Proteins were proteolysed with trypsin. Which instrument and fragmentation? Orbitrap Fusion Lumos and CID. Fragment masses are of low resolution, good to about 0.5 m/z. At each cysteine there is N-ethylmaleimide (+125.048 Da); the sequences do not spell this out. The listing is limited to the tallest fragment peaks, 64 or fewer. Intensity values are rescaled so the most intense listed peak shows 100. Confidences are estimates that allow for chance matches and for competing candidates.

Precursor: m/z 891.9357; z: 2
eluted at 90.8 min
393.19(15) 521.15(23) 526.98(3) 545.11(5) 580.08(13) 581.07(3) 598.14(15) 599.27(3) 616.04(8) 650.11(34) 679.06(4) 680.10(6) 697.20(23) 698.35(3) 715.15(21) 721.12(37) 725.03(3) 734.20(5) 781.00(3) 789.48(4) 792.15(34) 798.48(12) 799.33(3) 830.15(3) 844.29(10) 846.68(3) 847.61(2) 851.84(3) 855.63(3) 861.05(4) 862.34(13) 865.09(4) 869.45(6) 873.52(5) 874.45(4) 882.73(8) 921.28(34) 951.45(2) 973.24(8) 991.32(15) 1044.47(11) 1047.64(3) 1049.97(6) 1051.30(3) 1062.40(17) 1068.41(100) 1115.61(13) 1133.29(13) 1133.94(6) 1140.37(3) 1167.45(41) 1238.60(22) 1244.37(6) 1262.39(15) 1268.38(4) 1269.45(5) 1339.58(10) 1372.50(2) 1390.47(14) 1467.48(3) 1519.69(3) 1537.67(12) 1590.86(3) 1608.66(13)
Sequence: SVEQTAVFEAAEQFAR
Probability correct: 0.99
PTMs: none
Formula: C78H119N21O27
Monoisotopic mass: 1781.8584 Da
Explained intensity: 81%
Cleavages seen: 13 of 15
Order taken from the database: S1-E3
Peak assignments:
  393.19 y3
  521.15 y4
  526.98 b5-H2O
  545.11 b5
  598.14 b6-H2O
  616.04 b6
  650.11 y5
  697.20 b7-H2O
  715.15 b7
  721.12 y6
  734.20 y13 2+
  792.15 y7
  844.29 b8-H2O
  862.34 b8
  882.73 prec-H2O 2+
  921.28 y8
  973.24 b9-H2O
  991.32 b9
  1044.47 b10-H2O
  1051.30 y9-NH3
  1062.40 b10
  1068.41 y9
  1133.29 b11
  1167.45 y10
  1238.60 y11
  1244.37 b12-H2O
  1262.39 b12
  1339.58 y12
  1372.50 b13-H2O
  1390.47 b13
  1467.48 y13
  1519.69 b14-H2O
  1537.67 b14
  1608.66 b15